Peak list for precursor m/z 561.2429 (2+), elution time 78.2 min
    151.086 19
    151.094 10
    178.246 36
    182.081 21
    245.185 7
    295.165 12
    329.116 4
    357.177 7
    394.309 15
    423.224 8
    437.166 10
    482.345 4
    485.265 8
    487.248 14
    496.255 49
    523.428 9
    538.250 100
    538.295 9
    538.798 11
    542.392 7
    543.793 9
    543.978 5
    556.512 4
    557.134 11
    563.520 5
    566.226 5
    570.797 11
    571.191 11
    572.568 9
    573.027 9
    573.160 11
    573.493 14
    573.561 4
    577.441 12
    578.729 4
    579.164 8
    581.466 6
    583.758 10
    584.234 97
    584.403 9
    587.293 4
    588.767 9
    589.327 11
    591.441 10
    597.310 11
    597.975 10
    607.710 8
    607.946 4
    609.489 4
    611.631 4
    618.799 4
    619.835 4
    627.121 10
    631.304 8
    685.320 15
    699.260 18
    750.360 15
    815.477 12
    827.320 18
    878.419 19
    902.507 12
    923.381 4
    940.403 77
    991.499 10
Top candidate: ASDYFDQLY (confidence 0.99)
Modifications: none | Formula: C52H68N10O18 | Precursor mass error: -0.1 ppm | Intensity explained: 43% | Bond coverage: 5 of 8 | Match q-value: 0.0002 | Neutral mass: 1120.471 Da | Stretches of unproven order: A1-Y4
Marked peaks: 182.081 [y1]; 295.165 [y2]; 423.224 [y3]; 538.250 [y4]; 685.320 [y5]; 437.166 [b4]; 584.234 [b5]; 699.260 [b6]; 827.320 [b7]; 940.403 [b8]; 566.226 [b5-H2O]; 923.381 [b8-NH3]; 357.177 [int(DQL)]

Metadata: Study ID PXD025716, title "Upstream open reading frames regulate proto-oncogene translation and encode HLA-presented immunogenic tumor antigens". This one is from Homo sapiens. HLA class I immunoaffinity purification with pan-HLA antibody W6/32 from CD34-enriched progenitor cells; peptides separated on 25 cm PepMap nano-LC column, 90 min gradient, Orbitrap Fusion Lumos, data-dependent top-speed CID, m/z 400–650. Recorded for this sample: material: CD34-enriched hematopoietic progenitor cells from mobilized blood; clinical group: benign (no hematological malignancy); extract: HLA class I peptides (W6/32 immunoaffinity); method: nano-LC-MS/MS, Orbitrap Fusion Lumos, CID, positive. Digestion: none; peptides measured without protease treatment. Fragmentation method: CID.